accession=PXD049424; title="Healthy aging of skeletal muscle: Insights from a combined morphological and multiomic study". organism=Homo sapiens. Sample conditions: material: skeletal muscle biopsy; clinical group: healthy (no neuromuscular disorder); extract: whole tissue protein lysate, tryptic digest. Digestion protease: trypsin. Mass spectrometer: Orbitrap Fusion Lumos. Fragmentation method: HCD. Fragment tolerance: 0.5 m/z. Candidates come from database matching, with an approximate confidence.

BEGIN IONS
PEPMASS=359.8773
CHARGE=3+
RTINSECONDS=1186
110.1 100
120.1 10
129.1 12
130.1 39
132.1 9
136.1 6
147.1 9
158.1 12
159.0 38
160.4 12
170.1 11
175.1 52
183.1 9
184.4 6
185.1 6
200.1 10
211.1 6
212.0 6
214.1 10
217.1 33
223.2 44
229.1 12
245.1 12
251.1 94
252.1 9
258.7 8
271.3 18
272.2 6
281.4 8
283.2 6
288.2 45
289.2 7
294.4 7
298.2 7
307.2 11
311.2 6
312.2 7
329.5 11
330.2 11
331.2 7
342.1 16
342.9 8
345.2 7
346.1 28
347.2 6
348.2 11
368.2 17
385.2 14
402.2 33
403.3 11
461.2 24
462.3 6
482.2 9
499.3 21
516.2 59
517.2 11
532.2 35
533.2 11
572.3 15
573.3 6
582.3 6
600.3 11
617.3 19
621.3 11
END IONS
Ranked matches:
1. HLPLTNNIR [confident, 99%]
Molecular formula: C47H80N16O13; Precursor error: +0.9 ppm; Cleavages seen: 7 of 8; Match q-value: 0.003; Neutral mass: 1076.610 Da; Stretches of unproven order: H1-L2
Identified fragments: 110.1 -> immonium H, 251.1 -> b2, 516.2 -> y4, 175.1 -> y1, 288.2 -> y2, 223.2 -> a2, 402.2 -> y3, 461.2 -> b4, 617.3 -> y5, 385.2 -> y3-NH3, 158.1 -> y1-NH3, 348.2 -> b3, 600.3 -> y5-NH3, 517.2 -> y4 M+1, 403.3 -> y3 M+1, 258.7 -> y4²⁺, 462.3 -> b4 M+1